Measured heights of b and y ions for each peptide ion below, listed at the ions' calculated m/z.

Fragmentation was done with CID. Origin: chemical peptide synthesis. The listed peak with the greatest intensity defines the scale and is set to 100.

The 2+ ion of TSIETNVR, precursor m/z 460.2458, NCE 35
(175.119 4.0) <y1>;(189.087 29.0) <b2>;(274.187 7.0) <y2>;(302.171 8.0) <b3>;(366.206 65.0) <y6^2>
(388.230 11.0) <y3>;(409.722 6.0) <y7^2>;(431.214 20.0) <b4>;(489.278 47.0) <y4>;(532.261 2.0) <b5>
(618.321 97.0) <y5>;(646.304 2.0) <b6>;(731.405 100.0) <y6>;(745.373 3.0) <b7>;(818.437 4.0) <y7>

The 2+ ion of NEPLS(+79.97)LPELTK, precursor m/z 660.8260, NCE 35
(244.093 10.0) <b2>;(248.160 7.0) <y2>;(361.245 1.0) <y3>;(454.230 3.0) <b4>;(490.287 18.0) <y4>
(539.283 100.0) <y9^2>;(587.340 15.0) <y5>;(603.805 8.0) <y10^2>;(621.228 2.0) <b5>;(700.424 4.0) <y6>
(734.312 2.0) <b6>;(867.422 5.0) <y7>;(960.407 1.0) <b8>;(980.506 4.0) <y8>;(1073.491 9.0) <b9>
(1077.559 28.0) <y9>;(1174.539 1.0) <b10>

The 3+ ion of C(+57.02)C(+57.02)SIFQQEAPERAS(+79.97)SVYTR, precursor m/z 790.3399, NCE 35
(276.167 1.0) <y2>;(321.069 7.0) <b2>;(408.101 5.0) <b3>;(510.237 5.0) <y8^2>;(521.185 3.0) <b4>
(574.758 3.0) <y9^2>;(623.285 35.0) <y10^2>;(658.803 24.0) <y11^2>;(668.253 2.0) <b5>;(723.325 9.0) <y12^2>
(753.827 8.0) <b12^2>;(851.383 2.0) <y14^2>;(863.366 3.0) <y7>;(916.361 6.0) <b15^2>;(924.917 100.0) <y15^2>
(981.459 13.0) <y16^2>;(1019.467 1.0) <y8>;(1024.975 84.0) <y17^2>;(1053.413 2.0) <b8>;(1104.991 3.0) <y18^2>
(1124.450 3.0) <b9>;(1245.562 1.0) <y10>

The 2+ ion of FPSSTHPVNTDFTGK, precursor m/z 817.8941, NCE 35
(305.182 5.0) <y3>;(332.160 2.0) <b3>;(419.193 2.0) <b4>;(452.250 14.0) <y4>;(484.235 5.0) <b9^2>
(489.748 2.0) <y9^2>;(520.240 5.0) <b5>;(558.278 4.0) <y10^2>;(567.277 6.0) <y5>;(592.273 5.0) <b11^2>
(608.801 1.0) <y11^2>;(652.318 10.0) <y12^2>;(657.299 40.0) <b6>;(665.807 1.0) <b12^2>;(668.325 6.0) <y6>
(695.833 28.0) <y13^2>;(744.360 12.0) <y14^2>;(744.841 11.0) <b14^2>;(754.352 11.0) <b7>;(782.368 13.0) <y7>
(853.420 2.0) <b8>;(881.436 5.0) <y8>;(967.463 1.0) <b9>;(978.489 100.0) <y9>;(1068.511 2.0) <b10>
(1115.548 17.0) <y10>;(1183.538 21.0) <b11>;(1216.596 7.0) <y11>;(1303.628 6.0) <y12>;(1330.606 6.0) <b12>
(1390.660 9.0) <y13>;(1431.654 7.0) <b13>;(1488.675 4.0) <b14>

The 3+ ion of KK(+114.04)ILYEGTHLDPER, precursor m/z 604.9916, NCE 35
(175.119 3.0) <y1>;(258.624 1.0) <y4^2>;(371.240 5.0) <b2>;(380.739 1.0) <b5^2>;(383.696 13.0) <y6^2>
(401.214 74.0) <y3>;(434.220 3.0) <y7^2>;(445.261 2.0) <b6^2>;(462.730 17.0) <y8^2>;(473.771 1.0) <b7^2>
(484.324 4.0) <b3>;(516.241 15.0) <y4>;(524.295 6.0) <b8^2>;(527.252 4.0) <y9^2>;(592.825 26.0) <b9^2>
(597.408 3.0) <b4>;(608.783 1.0) <y10^2>;(629.325 14.0) <y5>;(649.367 4.0) <b10^2>;(665.325 5.0) <y11^2>
(706.880 100.0) <b11^2>;(721.867 12.0) <y12^2>;(760.472 3.0) <b5>;(766.384 7.0) <y6>;(819.928 12.0) <b13^2>
(842.936 15.0) <y13^2>;(867.432 1.0) <y7>;(889.514 9.0) <b6>;(924.453 2.0) <y8>;(946.536 3.0) <b7>
(1047.583 5.0) <b8>;(1216.559 1.0) <y10>

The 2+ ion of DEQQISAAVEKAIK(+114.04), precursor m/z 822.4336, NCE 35
(245.077 3.0) <b2>;(261.156 25.0) <y1>;(373.135 6.0) <b3>;(374.240 18.0) <y2>;(445.277 7.0) <y3>
(472.282 2.0) <y8^2>;(501.194 15.0) <b4>;(515.798 1.0) <y9^2>;(572.340 2.0) <y10^2>;(573.372 22.0) <y4>
(600.299 4.0) <b11^2>;(614.278 25.0) <b5>;(635.817 3.0) <b12^2>;(636.370 3.0) <y11^2>;(692.359 12.0) <b13^2>
(700.399 10.0) <y12^2>;(701.310 10.0) <b6>;(702.414 34.0) <y5>;(764.920 17.0) <y13^2>;(772.347 13.0) <b7>
(801.483 28.0) <y6>;(843.384 13.0) <b8>;(872.520 39.0) <y7>;(942.453 19.0) <b9>;(943.557 26.0) <y8>
(1030.589 100.0) <y9>;(1071.495 13.0) <b10>;(1143.673 13.0) <y10>;(1199.590 2.0) <b11>;(1270.627 19.0) <b12>
(1271.732 10.0) <y11>;(1383.711 70.0) <b13>

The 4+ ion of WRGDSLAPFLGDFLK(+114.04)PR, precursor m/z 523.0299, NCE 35
(272.172 5.0) <y2>;(358.180 4.0) <b6^2>;(387.735 2.0) <y5^2>;(393.698 20.0) <b7^2>;(435.243 100.0) <y10^3>
(442.225 1.0) <b8^2>;(458.922 15.0) <y11^3>;(473.759 3.0) <y7^2>;(514.310 2.0) <y3>;(515.236 2.0) <b4>
(530.301 2.0) <y8^2>;(572.301 3.0) <b10^2>;(600.812 2.0) <b11^2>;(602.268 1.0) <b5>;(603.835 2.0) <y9^2>
(652.362 73.0) <y10^2>;(687.880 7.0) <y11^2>;(715.352 6.0) <b6>;(786.389 20.0) <b7>;(788.401 3.0) <b14^2>

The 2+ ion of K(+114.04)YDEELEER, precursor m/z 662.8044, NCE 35
(304.162 25.0) <y2>;(406.208 21.0) <b2>;(433.204 18.0) <y3>;(446.706 1.0) <b6^2>;(521.235 15.0) <b3>
(546.288 24.0) <y4>;(650.278 6.0) <b4>;(675.331 20.0) <y5>;(779.321 9.0) <b5>;(804.373 28.0) <y6>
(892.405 11.0) <b6>;(919.400 100.0) <y7>;(1021.447 15.0) <b7>;(1082.464 17.0) <y8>;(1150.490 6.0) <b8>

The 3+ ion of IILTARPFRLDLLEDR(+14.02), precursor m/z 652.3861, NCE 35
(189.135 6.0) <y1>;(227.175 5.0) <b2>;(304.162 18.0) <y2>;(340.259 1.0) <b3>;(433.204 2.0) <y3>
(512.344 1.0) <b5>;(522.296 1.0) <y8^2>;(534.837 12.0) <b9^2>;(546.288 4.0) <y4>;(591.380 3.0) <b10^2>
(595.830 2.0) <y9^2>;(644.356 5.0) <y10^2>;(659.372 19.0) <y5>;(668.445 5.0) <b6>;(705.435 4.0) <b12^2>
(722.407 1.0) <y11^2>;(761.977 8.0) <b13^2>;(774.399 4.0) <y6>;(808.449 3.0) <y13^2>;(826.498 74.0) <b14^2>
(864.991 13.0) <y14^2>;(884.012 100.0) <b15^2>;(887.483 6.0) <y7>;(912.567 5.0) <b8>;(921.533 1.0) <y15^2>

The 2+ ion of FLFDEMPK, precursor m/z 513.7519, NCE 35
(244.166 3.0) <y2>;(261.160 22.0) <b2>;(375.206 2.0) <y3>;(383.676 2.0) <y6^2>;(408.228 2.0) <b3>
(504.249 10.0) <y4>;(523.255 1.0) <b4>;(619.276 10.0) <y5>;(652.298 1.0) <b5>;(766.344 100.0) <y6>
(783.338 3.0) <b6>;(879.428 3.0) <y7>;(880.391 1.0) <b7>